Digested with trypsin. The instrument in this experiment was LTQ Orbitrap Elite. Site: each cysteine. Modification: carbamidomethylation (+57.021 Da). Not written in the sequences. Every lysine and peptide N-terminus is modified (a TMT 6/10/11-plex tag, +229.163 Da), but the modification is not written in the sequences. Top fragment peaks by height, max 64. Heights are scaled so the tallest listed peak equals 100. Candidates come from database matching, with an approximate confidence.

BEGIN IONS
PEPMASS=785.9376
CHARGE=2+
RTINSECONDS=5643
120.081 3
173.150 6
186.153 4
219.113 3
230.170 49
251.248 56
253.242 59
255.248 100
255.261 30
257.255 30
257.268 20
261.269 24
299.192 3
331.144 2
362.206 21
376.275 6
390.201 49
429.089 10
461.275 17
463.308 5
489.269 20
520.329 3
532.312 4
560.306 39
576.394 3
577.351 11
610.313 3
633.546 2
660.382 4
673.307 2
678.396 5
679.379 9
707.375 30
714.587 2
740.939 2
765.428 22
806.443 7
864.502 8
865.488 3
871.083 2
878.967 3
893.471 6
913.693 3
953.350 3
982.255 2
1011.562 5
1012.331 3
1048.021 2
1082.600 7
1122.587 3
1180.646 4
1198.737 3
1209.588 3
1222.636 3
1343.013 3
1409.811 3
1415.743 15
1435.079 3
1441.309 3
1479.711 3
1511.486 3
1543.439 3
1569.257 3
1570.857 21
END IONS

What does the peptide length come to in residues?
The peptide has 11 residues.

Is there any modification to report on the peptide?
Nope.

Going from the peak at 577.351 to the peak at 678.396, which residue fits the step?
Gap: 101.045 | Match: threonine (T) | Residue mass: 101.048

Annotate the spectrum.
{"y(1)+ +K": 376.275, "y(2)+ +S": 463.308, "y(3)+ +G": 520.329, "y(4)+ +G": 577.351, "y(5)+ +T": 678.396, "y(6)+ +S": 765.428, "y(7)+ +V": 864.502, "y(8)+ +F": 1011.562, "y(9)+ +A": 1082.600, "b(1)+ +C": 390.201, "b(2)+ +V": 489.269, "b(3)+ +A": 560.306, "b(4)+ +F": 707.375, "b(5)+ +V": 806.443, "b(6)+ +S": 893.471, "y(5)-H2O+": 660.382, "a(1)+": 362.206, "a(2)+": 461.275, "a(3)+": 532.312, "a(4)+": 679.379, "precursor+": 1570.857, "imm. F": 120.081, "whole tag": 230.170}

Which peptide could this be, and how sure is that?
CVAFVSTGGSK
ID confidence: very strong

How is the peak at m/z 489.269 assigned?
Peak m/z 489.269 -> b(2)+: the first 2 residues (CV), charge 1+.